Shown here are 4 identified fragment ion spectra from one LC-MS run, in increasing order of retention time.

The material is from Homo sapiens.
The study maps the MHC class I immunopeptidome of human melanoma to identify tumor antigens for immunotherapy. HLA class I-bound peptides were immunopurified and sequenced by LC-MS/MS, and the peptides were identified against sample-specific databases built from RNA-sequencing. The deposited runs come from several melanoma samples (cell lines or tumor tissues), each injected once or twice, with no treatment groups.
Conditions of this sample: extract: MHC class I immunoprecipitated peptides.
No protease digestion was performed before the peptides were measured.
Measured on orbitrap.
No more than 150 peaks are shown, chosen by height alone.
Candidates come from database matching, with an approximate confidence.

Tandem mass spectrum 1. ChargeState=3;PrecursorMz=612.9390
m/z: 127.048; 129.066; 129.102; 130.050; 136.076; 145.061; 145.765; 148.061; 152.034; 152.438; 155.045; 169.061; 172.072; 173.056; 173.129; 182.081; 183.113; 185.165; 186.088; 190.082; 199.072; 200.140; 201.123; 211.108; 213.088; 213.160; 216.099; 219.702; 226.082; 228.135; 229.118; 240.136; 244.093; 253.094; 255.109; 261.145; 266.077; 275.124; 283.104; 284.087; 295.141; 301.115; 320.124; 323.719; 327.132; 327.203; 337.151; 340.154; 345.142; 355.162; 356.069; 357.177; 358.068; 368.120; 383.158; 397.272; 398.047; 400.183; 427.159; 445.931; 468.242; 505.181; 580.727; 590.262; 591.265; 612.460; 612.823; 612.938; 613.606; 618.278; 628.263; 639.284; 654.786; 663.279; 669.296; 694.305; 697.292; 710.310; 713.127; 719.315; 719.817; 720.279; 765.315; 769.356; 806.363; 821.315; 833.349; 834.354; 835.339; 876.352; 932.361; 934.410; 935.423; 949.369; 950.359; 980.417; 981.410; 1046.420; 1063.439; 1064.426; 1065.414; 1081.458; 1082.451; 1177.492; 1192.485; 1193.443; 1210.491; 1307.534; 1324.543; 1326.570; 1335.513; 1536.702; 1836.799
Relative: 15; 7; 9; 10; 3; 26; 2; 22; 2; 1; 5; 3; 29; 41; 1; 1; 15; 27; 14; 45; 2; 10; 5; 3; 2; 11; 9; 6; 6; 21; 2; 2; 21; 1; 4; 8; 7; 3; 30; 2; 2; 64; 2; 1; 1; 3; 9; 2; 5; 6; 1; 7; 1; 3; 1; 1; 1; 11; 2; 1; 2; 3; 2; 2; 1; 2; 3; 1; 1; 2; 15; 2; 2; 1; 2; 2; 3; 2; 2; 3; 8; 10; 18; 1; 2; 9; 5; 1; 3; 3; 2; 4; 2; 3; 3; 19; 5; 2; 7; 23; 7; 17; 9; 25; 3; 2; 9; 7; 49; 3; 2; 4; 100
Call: DGQVINETSQHHDDLE
Probability correct: 0.99
Bond coverage: 11 of 15; Species: Homo sapiens; Measured neutral mass: 1835.795 Da
Fragment matches: 130.05 y1-H2O+, 145.06 a2+, 148.06 y1+, 155.05 b2-H2O+, 173.06 b2+, 185.17 int. VI-CO, 186.09 int. GQ, 200.14 int. QV-CO, 201.12 int. DL-CO, 213.16 int. VI, 216.10 int. SQ, 226.08 int. NE-H2O, 228.14 int. QV, 229.12 int. DL, 244.09 int. NE, 253.09 int. HD, 261.15 y2+, 275.12 int. HH, 283.10 b3-H2O+, 284.09 b3-NH3+, 301.12 b3+, 327.13 int. NET-H2O, 327.20 int. VIN, 345.14 int. NET, 357.18 int. INE, 368.12 int. HDD, 383.16 y6++, 400.18 b4+, 505.18 int. HHDD, 612.94 precursor+++, 628.26 y5+, 710.31 y12-H2O++, 719.32 y12++, 765.32 y6+, 876.35 y7-NH3+, 980.42 y8+, 1063.44 y9-H2O+, 1064.43 y9-NH3+, 1081.46 y9+, 1192.49 y10-H2O+, 1210.49 y10+, 1307.53 y11-NH3+, 1324.54 y11+, 1536.70 y13+, 1836.80 precursor+

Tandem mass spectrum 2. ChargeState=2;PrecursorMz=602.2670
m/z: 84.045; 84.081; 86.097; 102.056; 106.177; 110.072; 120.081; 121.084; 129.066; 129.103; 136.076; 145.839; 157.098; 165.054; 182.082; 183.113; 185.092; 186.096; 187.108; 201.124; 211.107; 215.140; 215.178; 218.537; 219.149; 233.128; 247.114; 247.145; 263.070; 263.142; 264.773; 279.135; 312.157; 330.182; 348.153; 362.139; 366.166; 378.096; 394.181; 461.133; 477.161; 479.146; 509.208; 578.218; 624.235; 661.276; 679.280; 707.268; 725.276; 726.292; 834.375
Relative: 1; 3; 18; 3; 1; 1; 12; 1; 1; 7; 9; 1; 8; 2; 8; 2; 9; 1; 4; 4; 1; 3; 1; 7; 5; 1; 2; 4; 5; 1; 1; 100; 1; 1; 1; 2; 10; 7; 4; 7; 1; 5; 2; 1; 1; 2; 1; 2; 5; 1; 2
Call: FVM[Oxidation]DDTISPY
Probability correct: 0.99
Bond coverage: 8 of 9; Species: Homo sapiens; Measured neutral mass: 1202.519 Da
Fragment matches: 86.10 imm. L/I, 120.08 imm. F, 121.08 imm. F 13C, 136.08 imm. Y, 157.10 int. SP-CO, 182.08 y1+, 183.11 int. IS-H2O, 185.09 int. SP, 186.10 int. SP 13C, 201.12 int. IS, 215.14 int. TI, 219.15 a2+, 247.11 int. VM[Oxidation], 247.15 b2+, 263.07 int. M[Oxidation]D, 279.14 y2+, 330.18 b3-CH4SO+, 348.15 y3-H2O+, 362.14 int. VM[Oxidation]D, 366.17 y3+, 378.10 int. M[Oxidation]DD, 394.18 b3+, 479.15 int. M[Oxidation]DDT, 509.21 b4+, 624.24 b5+, 707.27 b6-H2O+, 725.28 b6+

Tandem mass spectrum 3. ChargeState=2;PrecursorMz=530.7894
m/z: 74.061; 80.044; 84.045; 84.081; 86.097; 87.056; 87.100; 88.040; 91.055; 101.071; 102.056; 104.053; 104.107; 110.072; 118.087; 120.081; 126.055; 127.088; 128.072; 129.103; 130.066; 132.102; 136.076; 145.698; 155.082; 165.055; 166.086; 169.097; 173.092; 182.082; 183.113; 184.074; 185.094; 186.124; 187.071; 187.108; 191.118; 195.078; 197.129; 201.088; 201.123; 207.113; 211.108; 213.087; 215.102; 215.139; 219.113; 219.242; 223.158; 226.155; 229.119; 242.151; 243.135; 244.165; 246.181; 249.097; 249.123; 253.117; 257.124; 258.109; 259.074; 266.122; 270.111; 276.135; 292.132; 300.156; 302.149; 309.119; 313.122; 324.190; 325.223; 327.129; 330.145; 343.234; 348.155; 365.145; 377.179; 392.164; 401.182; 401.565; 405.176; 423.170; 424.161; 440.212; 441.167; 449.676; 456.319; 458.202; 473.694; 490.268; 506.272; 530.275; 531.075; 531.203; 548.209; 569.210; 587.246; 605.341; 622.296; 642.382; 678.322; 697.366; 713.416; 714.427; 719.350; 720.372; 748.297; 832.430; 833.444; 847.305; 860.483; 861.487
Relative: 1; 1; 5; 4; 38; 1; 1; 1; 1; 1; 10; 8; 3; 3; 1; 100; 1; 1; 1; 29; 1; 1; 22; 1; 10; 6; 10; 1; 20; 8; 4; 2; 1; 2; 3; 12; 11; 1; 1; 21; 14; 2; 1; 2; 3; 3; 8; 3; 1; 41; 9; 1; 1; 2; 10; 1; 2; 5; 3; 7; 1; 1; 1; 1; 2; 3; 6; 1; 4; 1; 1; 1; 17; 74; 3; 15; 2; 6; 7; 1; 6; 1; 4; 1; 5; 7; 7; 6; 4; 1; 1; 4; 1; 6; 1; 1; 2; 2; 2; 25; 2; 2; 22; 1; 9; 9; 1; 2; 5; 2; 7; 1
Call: EAFAGEIPKV
Probability correct: 0.99
Bond coverage: 7 of 9; Species: Homo sapiens; Measured neutral mass: 1059.564 Da
Fragment matches: 84.05 imm. E-H2O, 84.08 imm. K-NH3, 86.10 imm. L/I, 87.10 imm. L/I 13C, 102.06 a1+, 118.09 y1+, 120.08 imm. F, 173.09 a2+, 187.07 int. GE, 191.12 int. AF-CO, 201.09 b2+, 215.14 int. EI-CO, 219.11 int. AF, 226.16 int. PK, 243.14 int. EI, 246.18 y2+, 258.11 int. AGE, 276.14 int. FAG, 300.16 int. GEI, 325.22 y3-H2O+, 330.15 b3-H2O+, 343.23 y3+, 348.16 b3+, 401.18 b4-H2O+, 405.18 int. FAGE, 456.32 y4+, 458.20 b5-H2O+, 587.25 b6-H2O+, 642.38 y6+, 713.42 y7+, 860.48 y8+, 861.49 y8+ 13C

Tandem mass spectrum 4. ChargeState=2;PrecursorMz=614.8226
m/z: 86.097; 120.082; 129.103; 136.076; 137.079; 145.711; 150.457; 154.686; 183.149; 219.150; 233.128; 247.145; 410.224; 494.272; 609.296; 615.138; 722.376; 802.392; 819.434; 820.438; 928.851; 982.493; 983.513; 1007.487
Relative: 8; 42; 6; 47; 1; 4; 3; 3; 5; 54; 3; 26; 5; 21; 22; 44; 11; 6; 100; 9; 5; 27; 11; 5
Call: FVYPLDFART
Probability correct: 0.98
Bond coverage: 5 of 9; Measured neutral mass: 1227.631 Da
Fragment matches: 86.10 imm. L/I, 120.08 imm. F, 136.08 imm. Y, 137.08 imm. Y 13C, 219.15 a2+, 247.15 b2+, 410.22 y7++, 494.27 y4+, 609.30 y5+, 722.38 y6+, 802.39 y7-NH3+, 819.43 y7+, 820.44 y7+ 13C, 982.49 y8+